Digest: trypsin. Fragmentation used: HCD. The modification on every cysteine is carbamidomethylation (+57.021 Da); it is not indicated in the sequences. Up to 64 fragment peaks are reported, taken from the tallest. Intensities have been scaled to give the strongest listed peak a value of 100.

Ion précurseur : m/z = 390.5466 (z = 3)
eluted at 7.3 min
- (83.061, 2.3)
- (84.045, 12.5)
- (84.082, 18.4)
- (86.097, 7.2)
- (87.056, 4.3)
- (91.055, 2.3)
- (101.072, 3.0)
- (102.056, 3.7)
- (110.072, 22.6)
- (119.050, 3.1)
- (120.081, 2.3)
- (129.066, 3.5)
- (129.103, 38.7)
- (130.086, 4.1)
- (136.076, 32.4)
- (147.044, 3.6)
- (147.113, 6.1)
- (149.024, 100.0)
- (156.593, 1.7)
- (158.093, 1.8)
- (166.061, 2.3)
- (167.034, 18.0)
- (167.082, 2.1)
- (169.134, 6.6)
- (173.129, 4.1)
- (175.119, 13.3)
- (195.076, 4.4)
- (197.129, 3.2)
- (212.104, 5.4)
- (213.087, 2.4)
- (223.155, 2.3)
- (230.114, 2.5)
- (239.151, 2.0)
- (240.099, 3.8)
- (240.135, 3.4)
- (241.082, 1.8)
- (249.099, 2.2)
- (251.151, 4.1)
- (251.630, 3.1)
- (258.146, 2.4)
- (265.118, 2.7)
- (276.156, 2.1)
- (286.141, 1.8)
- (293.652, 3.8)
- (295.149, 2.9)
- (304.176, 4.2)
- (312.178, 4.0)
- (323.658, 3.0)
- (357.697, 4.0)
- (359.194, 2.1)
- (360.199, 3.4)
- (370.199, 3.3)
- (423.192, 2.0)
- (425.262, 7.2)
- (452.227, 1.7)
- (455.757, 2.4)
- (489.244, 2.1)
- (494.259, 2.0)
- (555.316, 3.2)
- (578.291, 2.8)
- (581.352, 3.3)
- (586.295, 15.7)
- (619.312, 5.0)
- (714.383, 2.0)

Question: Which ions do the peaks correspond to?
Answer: y1 +R = 175.119; y2 +H = 312.178; y2++ = 156.593; y3 +I = 425.262; y5 +GV = 581.352; b2 +HL = 251.151; b4++ +HN = 251.630; b5++ +S = 295.149; b6++ +G = 323.658; y1-NH3 = 158.093; b3-H2O = 370.199; b5-H2O++ = 286.141; a2 = 223.155; imm. L/I = 86.097; imm. N = 87.056; imm. H = 110.072

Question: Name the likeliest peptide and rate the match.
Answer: HLHNSGVIHR (good, 90%)